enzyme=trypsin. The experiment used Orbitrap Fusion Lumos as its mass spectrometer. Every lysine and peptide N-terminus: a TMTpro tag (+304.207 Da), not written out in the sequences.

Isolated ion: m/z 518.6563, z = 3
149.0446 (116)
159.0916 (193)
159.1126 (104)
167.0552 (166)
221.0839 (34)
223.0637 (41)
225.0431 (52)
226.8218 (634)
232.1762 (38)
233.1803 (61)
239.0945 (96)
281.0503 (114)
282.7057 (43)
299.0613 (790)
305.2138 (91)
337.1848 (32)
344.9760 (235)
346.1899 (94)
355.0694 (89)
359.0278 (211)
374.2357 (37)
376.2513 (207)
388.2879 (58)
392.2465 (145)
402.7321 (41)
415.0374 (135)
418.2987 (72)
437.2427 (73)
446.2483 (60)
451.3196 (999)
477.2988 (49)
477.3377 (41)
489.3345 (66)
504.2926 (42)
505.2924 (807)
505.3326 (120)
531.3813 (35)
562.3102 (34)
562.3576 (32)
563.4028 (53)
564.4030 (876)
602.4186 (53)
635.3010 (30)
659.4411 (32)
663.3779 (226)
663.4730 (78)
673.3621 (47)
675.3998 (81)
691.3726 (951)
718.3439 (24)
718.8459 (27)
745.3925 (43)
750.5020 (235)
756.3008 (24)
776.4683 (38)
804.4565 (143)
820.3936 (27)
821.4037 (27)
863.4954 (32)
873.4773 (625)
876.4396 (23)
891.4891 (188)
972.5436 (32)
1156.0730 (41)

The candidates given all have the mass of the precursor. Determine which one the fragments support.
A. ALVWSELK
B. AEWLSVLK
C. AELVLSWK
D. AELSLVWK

Which one? B, AEWLSVLK. The b and y ion matches total 5 for A, 10 for B, 3 for C and 3 for D.

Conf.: 99%
Labelled peaks: y1 +K 451.3196 | y2 +L 564.4030 | y2^2+ 282.7057 | y3 +V 663.4730 | y4 +S 750.5020 | b1 +A 376.2513 | b2 +E 505.2924 | b3 +W 691.3726 | b4 +L 804.4565 | b5 +S 891.4891 | b3-18 673.3621 | b5-18 873.4773 | b6-18 972.5436 | a2 477.2988 | a3 663.3779 | a5 863.4954 | Imm-W 159.0916 | whole tag 305.2138